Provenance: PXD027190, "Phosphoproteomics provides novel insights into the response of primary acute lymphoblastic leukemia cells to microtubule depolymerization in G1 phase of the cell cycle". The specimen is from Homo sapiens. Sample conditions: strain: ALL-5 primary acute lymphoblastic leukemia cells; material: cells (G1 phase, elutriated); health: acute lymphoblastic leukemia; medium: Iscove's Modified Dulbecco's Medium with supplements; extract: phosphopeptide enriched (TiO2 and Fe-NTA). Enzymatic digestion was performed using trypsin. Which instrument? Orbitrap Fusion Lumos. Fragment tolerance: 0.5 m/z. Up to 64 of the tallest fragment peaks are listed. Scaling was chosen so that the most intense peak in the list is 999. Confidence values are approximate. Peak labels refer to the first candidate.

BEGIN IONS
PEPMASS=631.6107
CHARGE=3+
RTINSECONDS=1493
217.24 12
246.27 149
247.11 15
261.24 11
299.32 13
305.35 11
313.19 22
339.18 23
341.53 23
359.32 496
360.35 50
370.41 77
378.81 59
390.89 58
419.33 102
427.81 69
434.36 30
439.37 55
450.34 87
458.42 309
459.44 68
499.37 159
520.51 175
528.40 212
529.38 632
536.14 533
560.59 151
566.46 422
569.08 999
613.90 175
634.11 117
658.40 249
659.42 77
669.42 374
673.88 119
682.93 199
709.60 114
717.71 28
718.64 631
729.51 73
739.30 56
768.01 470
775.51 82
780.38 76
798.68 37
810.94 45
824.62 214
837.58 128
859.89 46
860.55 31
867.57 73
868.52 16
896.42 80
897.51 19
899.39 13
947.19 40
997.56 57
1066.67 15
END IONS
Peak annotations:
529.38,y5
718.64,b11 2+
359.32,y3
768.01,b12 2+
669.42,b11-H3PO4 2+
458.42,y4
658.40,y6
824.62,b13 2+
528.40,b3-H3PO4
682.93,b10 2+
499.37,b7 2+
246.27,y2
837.58,b6
673.88,b10-H2O 2+
634.11,b10-H3PO4 2+ or y12 2+
709.60,b11-H2O 2+ or y13-NH3 2+
419.33,b6 2+
450.34,b7-H3PO4 2+
775.51,b13-H3PO4 2+
896.42,y8
659.42,y6 isotope
780.38,b5
729.51,y7
997.56,b7
360.35,y3 isotope
859.89,b14 2+
810.94,b14-H3PO4 2+
897.51,y8 isotope
Candidate: (+229.16)-TQS(+79.97)PGGC(+57.02)S(+79.97)AEAVLAR (fairly high, 95%)
Mods: a TMT 6/10/11-plex tag on the N-terminus, phosphorylation on S3, carbamidomethylation on C7 and phosphorylation on S8; Molecular formula: C68[13C]4H124N21[15N]O31P2S; Theoretical neutral mass: 1891.8103 Da; Matched intensity: 62%; Cleavages seen: 10 of 14; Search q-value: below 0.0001; Source protein: Protein HEXIM2 (HEXIM2, Q96MH2); Neutral mass: 1891.810 Da; Order not shown by the fragments: T1-G5